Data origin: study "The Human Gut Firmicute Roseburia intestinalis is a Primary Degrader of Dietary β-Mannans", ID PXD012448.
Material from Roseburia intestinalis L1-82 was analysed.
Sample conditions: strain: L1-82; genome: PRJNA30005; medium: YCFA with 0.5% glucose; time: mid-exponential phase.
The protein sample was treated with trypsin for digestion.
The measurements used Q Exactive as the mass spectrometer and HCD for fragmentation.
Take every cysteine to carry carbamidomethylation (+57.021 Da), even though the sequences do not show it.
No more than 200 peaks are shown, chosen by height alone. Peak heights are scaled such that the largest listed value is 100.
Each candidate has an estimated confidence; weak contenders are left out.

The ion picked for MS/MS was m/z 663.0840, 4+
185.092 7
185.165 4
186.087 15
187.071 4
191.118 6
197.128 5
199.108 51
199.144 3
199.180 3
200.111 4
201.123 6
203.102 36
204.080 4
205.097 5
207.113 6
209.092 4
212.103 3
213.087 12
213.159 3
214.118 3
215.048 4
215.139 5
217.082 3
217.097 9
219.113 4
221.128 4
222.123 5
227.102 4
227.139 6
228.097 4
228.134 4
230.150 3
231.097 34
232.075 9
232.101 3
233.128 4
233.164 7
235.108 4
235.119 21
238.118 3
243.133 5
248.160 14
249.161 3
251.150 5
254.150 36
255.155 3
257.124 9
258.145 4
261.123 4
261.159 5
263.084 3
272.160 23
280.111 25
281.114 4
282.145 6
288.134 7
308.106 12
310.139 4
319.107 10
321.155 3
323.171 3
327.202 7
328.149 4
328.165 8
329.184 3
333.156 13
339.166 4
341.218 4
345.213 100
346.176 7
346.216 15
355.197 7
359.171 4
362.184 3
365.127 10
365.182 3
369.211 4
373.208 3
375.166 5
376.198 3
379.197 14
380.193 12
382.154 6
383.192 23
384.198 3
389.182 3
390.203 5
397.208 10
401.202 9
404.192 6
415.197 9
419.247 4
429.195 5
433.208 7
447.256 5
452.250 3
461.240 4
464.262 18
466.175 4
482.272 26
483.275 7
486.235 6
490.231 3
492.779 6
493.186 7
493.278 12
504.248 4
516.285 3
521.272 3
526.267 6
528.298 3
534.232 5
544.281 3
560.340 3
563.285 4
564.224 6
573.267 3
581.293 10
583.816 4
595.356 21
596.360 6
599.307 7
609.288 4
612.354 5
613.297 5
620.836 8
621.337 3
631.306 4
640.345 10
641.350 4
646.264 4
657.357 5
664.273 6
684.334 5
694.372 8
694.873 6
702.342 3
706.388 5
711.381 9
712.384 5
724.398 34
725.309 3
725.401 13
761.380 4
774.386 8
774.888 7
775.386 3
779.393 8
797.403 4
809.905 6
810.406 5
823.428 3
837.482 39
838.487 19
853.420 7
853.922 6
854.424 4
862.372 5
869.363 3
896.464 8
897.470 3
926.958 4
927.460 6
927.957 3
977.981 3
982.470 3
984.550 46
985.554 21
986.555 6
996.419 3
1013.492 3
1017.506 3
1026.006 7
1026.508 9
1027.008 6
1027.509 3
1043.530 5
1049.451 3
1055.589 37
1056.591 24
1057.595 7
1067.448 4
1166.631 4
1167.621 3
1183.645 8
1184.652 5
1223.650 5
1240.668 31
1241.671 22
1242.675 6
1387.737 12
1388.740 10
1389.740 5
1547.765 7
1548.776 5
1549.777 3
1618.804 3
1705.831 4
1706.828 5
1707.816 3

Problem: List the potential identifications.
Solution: GITEPTPTFSACFGQAFLELHPTK, 99%

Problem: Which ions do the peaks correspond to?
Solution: 345.213 y_3+; 199.108 PT internal; 984.550 y_8+; 837.482 y_7+; 1055.589 y_9+; 254.150 b_3-H2O+; 203.102 TE-CO internal; 724.398 y_6+; 231.097 TE internal; 1240.668 y_11+; 482.272 y_4+; 280.111 CF-CO internal; 1056.591 y_9+ isotope; 272.160 b_3+; 383.192 b_4-H2O+; 1241.671 y_11+ isotope; 595.356 y_5+; 985.554 y_8+ isotope; 235.119 HP internal; 838.487 y_7+ isotope; 464.262 y_4-H2O+; 346.216 y_3+ isotope; 186.087 GQ internal; 248.160 y_2+; 333.156 FGQ internal; 725.401 y_6+ isotope; 213.087 TE-H2O internal; 1387.737 y_12+; 308.106 CF internal; 380.193 ELH internal; 493.278 LELH internal; 319.107 SAC internal; 581.293 b_6-H2O+; 1388.740 y_12+ isotope; 365.127 CFG internal; 397.208 PTPT internal; 232.075 AC internal; 217.097 FS-H2O internal; 401.202 b_4+; 1026.508 y_18++ isotope; 257.124 GQA internal; 620.836 y_11++; 328.165 PTF-H2O internal; 694.372 y_12++; 779.393 b_8-H2O+; 774.386 y_13++; 1183.645 y_10+; 1026.006 y_18++; 853.420 y_15++; 1057.595 y_9+ 2nd isotope; 599.307 b_6+; 774.888 y_13++ isotope; 483.275 y_4+ isotope; 346.176 PTF internal; 493.186 CFGQ internal; 433.208 PTFS internal; 327.202 y_3-H2O+; 1547.765 y_13+; 233.164 FL-CO internal; 986.555 y_8+ 2nd isotope; 404.192 FGQA internal; 694.873 y_12++ isotope; 492.779 y_8++; 1242.675 y_11+ 2nd isotope; 207.113 FS-CO internal; 191.118 AF-CO internal; 596.360 y_5+ isotope; 809.905 y_14++; 927.460 y_16++ isotope; 1027.008 y_18++ 2nd isotope; 664.273 PTFSAC internal; 853.922 y_15++ isotope; 205.097 FG internal; 215.139 IT internal; 706.388 y_6-H2O+; 197.128 IT-H2O internal; 243.133 LE internal; 261.159 FL internal; 1706.828 y_15+ isotope; 684.334 y_18+++; 251.150 LH internal; 1223.650 y_11-NH3+; 429.195 TEPT internal; 1184.652 y_10+ isotope; 390.203 FLE internal; 1389.740 y_12+ 2nd isotope; 1548.776 y_13+ isotope; 810.406 y_14++ isotope; 797.403 b_8+; 328.149 TEP internal; 631.306 PTPTFS internal; 219.113 AF internal; 235.108 FS internal; 310.139 TEP-H2O internal; 926.958 y_16++; 461.240 AFLE internal; 233.128 y_4-NH3++; 504.248 PTFSA internal; 419.247 y_7++; 204.080 AC-CO internal; 200.111 PT internal isotope; 466.175 FSAC internal; 209.092 EP-H2O internal; 583.816 y_10-NH3++; 227.102 EP internal; 1705.831 y_15+; 281.114 CF-CO internal isotope; 854.424 y_15++ 2nd isotope; 1618.804 y_14+; 621.337 y_11++ isotope; 775.386 y_13++ 2nd isotope; 373.208 a_4+; 232.101 TE internal isotope; 1027.509 y_18++ 3rd isotope; 249.161 y_2+ isotope; 927.957 y_16++ 2nd isotope; 230.150 y_2-H2O+; 1013.492 b_10-H2O+; 1549.777 y_13+ 2nd isotope; 384.198 b_4-H2O+ isotope; 362.184 ELH-H2O internal; 255.155 b_3-H2O+ isotope; 528.298 y_9++

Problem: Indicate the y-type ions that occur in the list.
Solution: y2, y3, y4, y5, y6, y7, y8, y9, y10, y11, y12, y13, y14, y15, y16 and y18.

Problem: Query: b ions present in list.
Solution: b3, b4, b6 and b8.

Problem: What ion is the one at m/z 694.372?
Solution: Identity of m/z 694.372: y_12++ - the last 12 residues (FGQAFLELHPTK), charge 2+.